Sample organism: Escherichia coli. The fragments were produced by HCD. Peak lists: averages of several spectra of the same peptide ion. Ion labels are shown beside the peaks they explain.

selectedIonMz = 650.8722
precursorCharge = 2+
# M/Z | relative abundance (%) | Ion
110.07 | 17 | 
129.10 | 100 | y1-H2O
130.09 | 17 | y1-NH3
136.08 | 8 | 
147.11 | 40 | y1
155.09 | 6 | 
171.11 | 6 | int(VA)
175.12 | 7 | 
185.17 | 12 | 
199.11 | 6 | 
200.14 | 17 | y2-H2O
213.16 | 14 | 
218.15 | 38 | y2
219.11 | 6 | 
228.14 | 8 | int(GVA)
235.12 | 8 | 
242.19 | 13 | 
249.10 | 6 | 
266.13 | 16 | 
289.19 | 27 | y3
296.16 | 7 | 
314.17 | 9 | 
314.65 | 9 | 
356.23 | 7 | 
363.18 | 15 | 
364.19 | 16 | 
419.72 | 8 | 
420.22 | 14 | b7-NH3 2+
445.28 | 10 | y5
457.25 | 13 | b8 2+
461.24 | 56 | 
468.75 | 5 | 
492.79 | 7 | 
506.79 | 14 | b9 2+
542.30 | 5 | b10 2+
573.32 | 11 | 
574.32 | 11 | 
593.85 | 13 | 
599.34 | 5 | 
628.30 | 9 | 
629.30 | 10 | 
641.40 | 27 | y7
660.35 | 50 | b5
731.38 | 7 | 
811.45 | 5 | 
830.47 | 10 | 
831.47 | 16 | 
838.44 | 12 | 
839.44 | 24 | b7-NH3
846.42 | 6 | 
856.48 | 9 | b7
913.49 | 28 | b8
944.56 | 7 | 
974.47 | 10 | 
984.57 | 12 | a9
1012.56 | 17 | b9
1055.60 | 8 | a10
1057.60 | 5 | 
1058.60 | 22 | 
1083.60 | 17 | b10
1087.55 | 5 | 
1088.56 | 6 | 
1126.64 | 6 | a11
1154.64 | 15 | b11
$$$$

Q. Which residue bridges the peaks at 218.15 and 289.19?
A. It works out to 71.04, which fits alanine (A) (residue mass 71.04).

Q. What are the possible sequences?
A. IQRFDPVGVAAK - 0.99